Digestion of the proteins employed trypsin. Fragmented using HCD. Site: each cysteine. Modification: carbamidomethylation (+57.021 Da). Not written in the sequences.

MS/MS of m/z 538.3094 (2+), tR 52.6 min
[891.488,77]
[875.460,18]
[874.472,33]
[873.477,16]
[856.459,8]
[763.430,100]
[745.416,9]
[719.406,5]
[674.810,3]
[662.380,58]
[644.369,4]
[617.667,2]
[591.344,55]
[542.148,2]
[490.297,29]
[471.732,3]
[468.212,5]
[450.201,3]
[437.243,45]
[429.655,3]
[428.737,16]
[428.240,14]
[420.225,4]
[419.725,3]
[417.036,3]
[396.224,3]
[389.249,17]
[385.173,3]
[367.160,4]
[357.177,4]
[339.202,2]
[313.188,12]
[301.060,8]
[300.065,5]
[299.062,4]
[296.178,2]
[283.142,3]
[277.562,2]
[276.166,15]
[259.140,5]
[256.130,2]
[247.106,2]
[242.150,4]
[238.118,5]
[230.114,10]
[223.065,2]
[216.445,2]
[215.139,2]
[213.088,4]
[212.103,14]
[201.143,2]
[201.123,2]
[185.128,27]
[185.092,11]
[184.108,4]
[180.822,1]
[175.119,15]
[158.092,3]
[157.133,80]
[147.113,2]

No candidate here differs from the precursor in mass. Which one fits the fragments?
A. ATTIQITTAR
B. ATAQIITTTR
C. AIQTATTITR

C, i.e. AIQTATTITR.

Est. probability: 99%
What each peak is: 175.119 y1+ | 276.166 y2+ | 389.249 y3+ | 490.297 y4+ | 591.344 y5+ | 296.178 y5++ | 662.380 y6+ | 763.430 y7+ | 891.488 y8+ | 185.128 b2+ | 313.188 b3+ | 158.092 y1-NH3+ | 259.140 y2-NH3+ | 644.369 y6-H2O+ | 745.416 y7-H2O+ | 873.477 y8-H2O+ | 437.243 y8-H2O++ | 396.224 b4-H2O+ | 157.133 a2+ | 212.103 int(QT-H2O) | 215.139 int(TI) | 230.114 int(QT) | 242.150 int(IQ)